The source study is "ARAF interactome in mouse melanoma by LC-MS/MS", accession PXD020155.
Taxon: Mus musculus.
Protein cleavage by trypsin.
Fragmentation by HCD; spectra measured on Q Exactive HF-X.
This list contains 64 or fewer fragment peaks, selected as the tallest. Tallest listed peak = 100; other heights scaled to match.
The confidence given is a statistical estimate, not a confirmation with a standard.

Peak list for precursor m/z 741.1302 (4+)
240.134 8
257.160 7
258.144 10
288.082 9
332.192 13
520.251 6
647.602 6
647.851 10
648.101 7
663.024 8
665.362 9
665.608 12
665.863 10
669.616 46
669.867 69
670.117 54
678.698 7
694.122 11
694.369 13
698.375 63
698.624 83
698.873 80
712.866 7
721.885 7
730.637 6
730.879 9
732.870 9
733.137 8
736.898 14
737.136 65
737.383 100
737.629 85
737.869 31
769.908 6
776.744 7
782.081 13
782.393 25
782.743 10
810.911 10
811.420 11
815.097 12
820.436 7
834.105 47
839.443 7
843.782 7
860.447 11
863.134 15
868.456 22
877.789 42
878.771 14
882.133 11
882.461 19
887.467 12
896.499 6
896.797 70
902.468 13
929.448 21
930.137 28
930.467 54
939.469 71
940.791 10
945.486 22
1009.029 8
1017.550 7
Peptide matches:
1) GDDAPRAVFPSIVGRPRHQ(-17.03)GVM(+15.99)VGMGQK	30%
Annotation: 257.160 y2-H2O | 258.144 y2-NH3 | 288.082 b3 | 332.192 y3 | 520.251 y5 | 769.908 b15++ | 782.393 b8 | 868.456 y16++ | 887.467 b17-H2O++ | 896.499 b17++ | 929.448 b9